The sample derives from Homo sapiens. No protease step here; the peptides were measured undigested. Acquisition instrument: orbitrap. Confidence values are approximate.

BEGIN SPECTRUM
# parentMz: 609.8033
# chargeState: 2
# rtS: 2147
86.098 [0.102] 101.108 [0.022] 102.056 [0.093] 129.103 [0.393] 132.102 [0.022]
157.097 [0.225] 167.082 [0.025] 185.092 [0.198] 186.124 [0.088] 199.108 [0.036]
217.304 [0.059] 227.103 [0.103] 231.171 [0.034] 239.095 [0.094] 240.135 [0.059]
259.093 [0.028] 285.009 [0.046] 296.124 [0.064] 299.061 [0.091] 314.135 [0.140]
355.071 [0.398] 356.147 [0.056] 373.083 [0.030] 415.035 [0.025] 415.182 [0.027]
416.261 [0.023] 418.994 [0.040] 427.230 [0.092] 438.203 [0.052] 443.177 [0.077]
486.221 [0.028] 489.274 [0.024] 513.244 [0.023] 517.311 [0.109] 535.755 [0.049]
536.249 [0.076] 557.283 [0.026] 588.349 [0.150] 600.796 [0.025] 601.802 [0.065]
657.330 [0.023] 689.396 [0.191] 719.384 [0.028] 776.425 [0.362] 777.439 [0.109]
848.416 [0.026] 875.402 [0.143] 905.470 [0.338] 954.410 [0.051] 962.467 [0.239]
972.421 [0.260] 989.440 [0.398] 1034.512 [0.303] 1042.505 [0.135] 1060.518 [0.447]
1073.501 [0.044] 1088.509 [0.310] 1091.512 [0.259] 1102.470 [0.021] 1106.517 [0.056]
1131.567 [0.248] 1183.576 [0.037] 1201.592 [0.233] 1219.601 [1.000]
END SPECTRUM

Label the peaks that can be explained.
132.102: y1 +L, 416.261: y3 +QR, 517.311: y4 +T, 588.349: y5 +A, 689.396: y6 +T, 776.425: y7 +S, 905.470: y8 +E, 1034.512: y9 +E, 1131.567: y10 +P, 185.092: b2 +SP, 314.135: b3 +E, 443.177: b4 +E, 557.283: y10-H2O^2, 167.082: b2-H2O, 296.124: b3-H2O, 157.097: a2, 415.182: a4, 600.796: p-H2O^2, 356.147: internal PEE, 86.098: imm(L/I), 102.056: imm(E)

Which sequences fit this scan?
SPEESTATQRL (prob. 0.99)

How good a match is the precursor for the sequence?
The calculated m/z is 609.8017, so the error is +2.7 ppm.